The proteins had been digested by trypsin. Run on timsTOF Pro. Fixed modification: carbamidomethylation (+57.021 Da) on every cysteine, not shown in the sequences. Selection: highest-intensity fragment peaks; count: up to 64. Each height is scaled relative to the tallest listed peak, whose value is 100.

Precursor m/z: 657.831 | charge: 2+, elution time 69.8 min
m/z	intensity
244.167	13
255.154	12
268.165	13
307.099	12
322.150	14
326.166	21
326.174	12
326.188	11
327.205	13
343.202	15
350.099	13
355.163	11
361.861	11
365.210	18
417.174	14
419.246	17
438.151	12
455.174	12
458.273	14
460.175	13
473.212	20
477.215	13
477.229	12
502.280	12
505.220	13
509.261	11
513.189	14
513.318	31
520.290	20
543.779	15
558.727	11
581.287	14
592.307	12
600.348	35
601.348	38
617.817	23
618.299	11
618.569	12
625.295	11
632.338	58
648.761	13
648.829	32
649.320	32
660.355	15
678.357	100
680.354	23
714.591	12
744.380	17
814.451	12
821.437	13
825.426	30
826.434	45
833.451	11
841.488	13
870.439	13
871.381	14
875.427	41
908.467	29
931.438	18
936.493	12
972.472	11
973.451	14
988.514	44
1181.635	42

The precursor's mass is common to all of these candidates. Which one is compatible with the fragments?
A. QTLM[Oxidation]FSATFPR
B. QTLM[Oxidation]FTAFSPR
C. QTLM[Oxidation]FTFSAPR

A, peptide QTLM[Oxidation]FSATFPR.

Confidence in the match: 0.99
Fragment matches:
- 326.17: b(3)-NH3+
- 343.20: b(3)+
- 419.25: y(3)+
- 473.21: b(4)-NH3+
- 502.28: y(4)-H2O+
- 520.29: y(4)+
- 648.83: prec-H2O++
- 649.32: prec-NH3++
- 660.36: y(6)-H2O+
- 678.36: y(6)+
- 825.43: y(7)+
- 908.47: y(8)-CH4SO+
- 972.47: y(8)+